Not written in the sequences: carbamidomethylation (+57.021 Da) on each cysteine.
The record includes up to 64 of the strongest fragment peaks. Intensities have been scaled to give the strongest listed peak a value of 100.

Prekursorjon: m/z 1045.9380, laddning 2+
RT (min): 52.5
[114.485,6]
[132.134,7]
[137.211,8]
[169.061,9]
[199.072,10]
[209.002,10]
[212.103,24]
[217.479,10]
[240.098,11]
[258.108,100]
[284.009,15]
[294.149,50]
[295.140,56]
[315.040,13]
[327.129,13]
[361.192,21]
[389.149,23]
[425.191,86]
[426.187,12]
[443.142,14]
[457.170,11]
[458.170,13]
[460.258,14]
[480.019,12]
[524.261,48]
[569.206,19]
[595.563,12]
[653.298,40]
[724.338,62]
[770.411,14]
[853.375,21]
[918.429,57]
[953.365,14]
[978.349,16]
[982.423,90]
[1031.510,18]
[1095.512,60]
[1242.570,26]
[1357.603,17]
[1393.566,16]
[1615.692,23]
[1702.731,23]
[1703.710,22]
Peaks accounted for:
y2 294.149
y3 425.191
y4 524.261
y5 653.298
y6 724.338
y7 853.375
y8 982.423
y9 1095.512
y10 1242.570
y11 1357.603
y13 1615.692
y14 1702.731
b3 258.108
b4 389.149
y3-CH4SO 361.192
y4-CH4SO 460.258
y8-CH4SO 918.429
y9-CH4SO 1031.510
b2-H2O 169.061
b3-H2O 240.098
b5-H2O 458.170
b9-H2O 978.349
Sequence: EGAMSEEDFIEEAEVMM(+15.99)K [95%]
Chemical formula: C86H135N19O35S3; Mass error: +4.0 ppm; Explained intensity: 72%; Bonds covered: 13 of 17; From protein: Tyrosine-protein kinase ITK/TSK (ITK, Q08881); Protein positions: 395-412; Observed mass: 2089.861 Da

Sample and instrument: Species: Homo sapiens. Peptides were generated by digestion with trypsin. Peptides were fragmented with HCD.